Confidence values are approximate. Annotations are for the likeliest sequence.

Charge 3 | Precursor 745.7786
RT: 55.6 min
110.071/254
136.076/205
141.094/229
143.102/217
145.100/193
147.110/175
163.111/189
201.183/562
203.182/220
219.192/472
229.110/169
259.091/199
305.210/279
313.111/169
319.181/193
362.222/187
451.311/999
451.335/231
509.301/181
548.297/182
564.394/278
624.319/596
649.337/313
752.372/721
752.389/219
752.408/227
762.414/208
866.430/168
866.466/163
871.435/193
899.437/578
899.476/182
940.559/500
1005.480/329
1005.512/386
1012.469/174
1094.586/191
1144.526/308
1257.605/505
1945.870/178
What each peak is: y1 = 451.311; y2 = 564.394; b3 = 649.337; b6 = 1005.512; intact tag = 305.210
Match: (itraq8)-TNELQDIVVLELLK(itraq8)
Confidence: medium
Runners-up: none in contention
Neutral mass: 2234.314 Da

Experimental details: The analysed material came from Arachis hypogaea. Conditions of this sample: run type: fraction series; material: shell; extract: high-pH reversed-phase peptide fraction; itraq channels: mixed treatment conditions. Proteins were subjected to digestion with trypsin. MS used: TripleTOF 5600.